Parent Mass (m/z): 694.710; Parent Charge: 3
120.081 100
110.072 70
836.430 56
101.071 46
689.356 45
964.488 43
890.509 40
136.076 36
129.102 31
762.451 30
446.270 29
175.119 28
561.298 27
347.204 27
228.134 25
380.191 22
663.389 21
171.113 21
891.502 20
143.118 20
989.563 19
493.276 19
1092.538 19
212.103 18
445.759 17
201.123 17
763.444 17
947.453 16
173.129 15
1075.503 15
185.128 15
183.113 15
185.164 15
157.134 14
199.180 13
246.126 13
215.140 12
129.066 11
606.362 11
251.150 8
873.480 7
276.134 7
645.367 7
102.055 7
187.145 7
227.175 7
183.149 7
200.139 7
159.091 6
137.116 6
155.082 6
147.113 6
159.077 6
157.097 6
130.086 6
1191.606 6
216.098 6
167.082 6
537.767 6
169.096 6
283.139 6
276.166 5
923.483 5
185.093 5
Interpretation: ELHLLGVQVQQFQDVATR via the M+1 peak - highly likely
Modified residues: none | Monoisotopic mass: 2080.1065 Da | Intensity explained: 76% | Organism: Homo sapiens
Explained peaks:
| m/z | ion |
|---|---|
| 101.071 | immonium Q |
| 102.055 | a(1) |
| 110.072 | immonium H |
| 120.081 | immonium F |
| 129.102 | internal GV-CO |
| 143.118 | internal LG-CO |
| 157.097 | internal GV |
| 171.113 | internal LG |
| 175.119 | y(1) |
| 199.180 | internal LL-CO |
| 200.139 | internal VQ-CO |
| 215.140 | a(2) |
| 227.175 | internal LL |
| 228.134 | internal VQ |
| 251.150 | internal LH |
| 276.134 | internal QF |
| 276.166 | y(2) |
| 347.204 | y(3) |
| 380.191 | b(3) |
| 445.759 | b(8)++ |
| 446.270 | y(4) |
| 493.276 | b(4) |
| 537.767 | y(9)-H2O++ |
| 561.298 | y(5) |
| 606.362 | b(5) |
| 645.367 | b(6)-H2O |
| 663.389 | b(6) |
| 689.356 | y(6) |
| 762.451 | b(7) |
| 836.430 | y(7) |
| 873.480 | b(8)-NH3 |
| 890.509 | b(8) |
| 947.453 | y(8)-NH3 |
| 964.488 | y(8) |
| 989.563 | b(9) |
| 1075.503 | y(9)-NH3 |
| 1092.538 | y(9) |
| 1191.606 | y(10) |

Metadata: The origin of the sample is Homo sapiens. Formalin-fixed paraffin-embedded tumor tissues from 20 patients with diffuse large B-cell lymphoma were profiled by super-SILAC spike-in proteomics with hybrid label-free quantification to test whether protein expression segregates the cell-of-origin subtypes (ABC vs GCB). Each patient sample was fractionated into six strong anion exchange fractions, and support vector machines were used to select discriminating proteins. Sample details: material: formalin-fixed paraffin-embedded tumor tissue; clinical group: diffuse large B-cell lymphoma; mixed: patient tumor and super-SILAC cell line standard; extract: tryptic peptides, strong anion exchange fractionation. Proteins were subjected to digestion with trypsin. The fragments were produced by HCD.